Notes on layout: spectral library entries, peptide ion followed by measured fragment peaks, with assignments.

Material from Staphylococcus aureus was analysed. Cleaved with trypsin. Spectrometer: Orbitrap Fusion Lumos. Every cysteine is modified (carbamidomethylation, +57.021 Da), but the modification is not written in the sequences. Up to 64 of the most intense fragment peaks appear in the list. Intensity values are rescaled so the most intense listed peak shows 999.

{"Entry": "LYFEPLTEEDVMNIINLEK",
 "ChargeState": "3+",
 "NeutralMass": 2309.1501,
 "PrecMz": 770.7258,
 "mz": [115.777,120.081,125.263,129.102,130.086,136.076,137.105,140.600,147.113,158.487,173.129,183.150,197.129,200.140,201.124,211.145,228.135,231.098,243.134,246.089,249.161,258.146,276.158,277.122,294.183,312.193,315.168,341.221,343.598,355.398,357.175,373.278,374.174,389.237,405.215,423.227,428.255,503.284,521.122,521.217,553.269,553.305,616.370,628.331,650.321,667.289,685.307,686.322,699.376,729.449,730.435,792.374,843.499,847.443,854.492,929.570,974.537,991.540,1000.609,1038.511,1113.689,1114.714,1237.596],
 "intensity": [48,419,56,121,65,241,56,62,187,62,111,148,72,262,192,154,276,140,116,100,494,102,158,181,139,156,295,197,86,90,130,128,104,186,119,118,161,447,126,176,206,437,922,107,132,159,437,125,160,247,149,254,832,339,154,284,999,159,550,215,421,207,368],
 "ann": ["","imm. F","","y1-H2O","y1-NH3","imm. Y","","","y1","","","","","","","","","","","","a2","y2-H2O","y2","","internal-PLT-H2O","internal-PLT","","internal-NII","","","internal-NLE","","internal-FEP","y3","","","","y4","","","b4","","y5","","b5","","internal-PLTEED","","","y6","","","y7","","","","y8","","","","","",""]}
Assignment confidence: very high